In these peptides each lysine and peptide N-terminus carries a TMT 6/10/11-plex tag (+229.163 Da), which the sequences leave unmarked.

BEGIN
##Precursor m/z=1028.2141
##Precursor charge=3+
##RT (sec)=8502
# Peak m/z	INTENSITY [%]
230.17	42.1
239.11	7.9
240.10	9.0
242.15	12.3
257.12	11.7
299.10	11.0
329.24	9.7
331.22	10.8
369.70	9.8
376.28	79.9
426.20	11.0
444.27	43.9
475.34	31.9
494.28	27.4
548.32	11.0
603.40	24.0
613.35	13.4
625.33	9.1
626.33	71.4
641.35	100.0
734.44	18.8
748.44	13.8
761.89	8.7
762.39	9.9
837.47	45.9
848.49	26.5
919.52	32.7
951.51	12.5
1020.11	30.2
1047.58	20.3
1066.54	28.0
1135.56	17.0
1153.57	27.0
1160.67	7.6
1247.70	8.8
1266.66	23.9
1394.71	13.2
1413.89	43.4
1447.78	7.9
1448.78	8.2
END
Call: TYFPVNDSLQQIAESLQANMQVK 0.99
Formula: C131[13C]8H222N32[15N]2O42S | Error: -0.2 ppm | Explained intensity: 70% | Bond coverage: 19 of 22 | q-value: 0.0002 | Protein's organism: Drosophila melanogaster | Residues whose order the peaks leave open: P4-V5, Q11-I12, A13-E14
Peak annotations: 230.17 is whole tag; 242.15 is int LQ; 257.12 is int QQ; 331.22 is b1; 376.28 is y1; 426.20 is int PVND; 475.34 is y2; 494.28 is b2; 603.40 is y3; 613.35 is a3; 641.35 is b3; 734.44 is y4; 837.47 is b5; 848.49 is y5; 919.52 is y6; 951.51 is b6; 1047.58 is y7; 1066.54 is b7; 1135.56 is b8-H2O; 1153.57 is b8; 1160.67 is y8; 1247.70 is y9; 1266.66 is b9; 1394.71 is b10; 1447.78 is y11; 1448.78 is y11 isotope

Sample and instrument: In terms of species, the sample is from Drosophila melanogaster. Proteolysis: trypsin. Instrument and fragmentation method: Orbitrap Fusion, HCD.